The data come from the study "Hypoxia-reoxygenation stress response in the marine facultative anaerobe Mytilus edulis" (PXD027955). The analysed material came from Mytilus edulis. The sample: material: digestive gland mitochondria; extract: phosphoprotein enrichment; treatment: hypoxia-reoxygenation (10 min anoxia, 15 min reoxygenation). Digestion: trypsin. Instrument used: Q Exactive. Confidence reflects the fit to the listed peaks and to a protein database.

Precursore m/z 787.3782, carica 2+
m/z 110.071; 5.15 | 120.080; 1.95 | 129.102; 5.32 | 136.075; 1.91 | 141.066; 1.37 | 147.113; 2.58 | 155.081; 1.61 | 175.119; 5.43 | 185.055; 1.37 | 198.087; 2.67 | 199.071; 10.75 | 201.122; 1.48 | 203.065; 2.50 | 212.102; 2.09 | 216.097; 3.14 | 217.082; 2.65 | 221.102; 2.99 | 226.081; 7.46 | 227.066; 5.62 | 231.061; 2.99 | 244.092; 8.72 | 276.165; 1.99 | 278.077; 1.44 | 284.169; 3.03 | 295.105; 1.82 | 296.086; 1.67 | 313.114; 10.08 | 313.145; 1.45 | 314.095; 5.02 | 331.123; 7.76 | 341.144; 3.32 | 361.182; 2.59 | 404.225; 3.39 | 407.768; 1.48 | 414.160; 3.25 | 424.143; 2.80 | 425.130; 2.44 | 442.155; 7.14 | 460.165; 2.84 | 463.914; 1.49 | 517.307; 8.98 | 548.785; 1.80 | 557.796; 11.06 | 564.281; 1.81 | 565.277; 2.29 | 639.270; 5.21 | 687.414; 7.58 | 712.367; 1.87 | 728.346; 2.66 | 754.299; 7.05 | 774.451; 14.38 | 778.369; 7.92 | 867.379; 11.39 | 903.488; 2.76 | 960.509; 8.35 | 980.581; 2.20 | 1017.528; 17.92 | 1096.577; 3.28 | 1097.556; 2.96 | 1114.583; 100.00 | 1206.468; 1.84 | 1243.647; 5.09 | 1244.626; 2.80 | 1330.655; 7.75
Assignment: QDSEPGGESGILQTR
ID confidence: secure
Elemental formula: C63H104N20O27 | Theoretical neutral mass: 1572.7380 Da | Precursor error: +2.5 ppm | Taxon: Mytilus edulis | Measured neutral mass: 1572.742 Da
Ion assignments: 175.12 -> y1, 276.17 -> y2, 404.23 -> y3, 517.31 -> y4, 687.41 -> y6, 774.45 -> y7, 903.49 -> y8, 960.51 -> y9, 1017.53 -> y10, 1114.58 -> y11, 557.80 -> y11 2+, 1330.66 -> y13, 244.09 -> b2, 331.12 -> b3, 460.17 -> b4, 1096.58 -> y11-H2O, 1097.56 -> y11-NH3, 548.79 -> y11-H2O 2+, 226.08 -> b2-H2O, 227.07 -> b2-NH3, 313.11 -> b3-H2O, 314.10 -> b3-NH3, 442.16 -> b4-H2O, 216.10 -> a2, 778.37 -> prec-H2O 2+, 155.08 -> internal PG, 185.06 -> internal DS-H2O, 199.07 -> internal SE-H2O, 203.07 -> internal DS, 212.10 -> internal PGG, 217.08 -> internal SE, 341.14 -> internal EPGG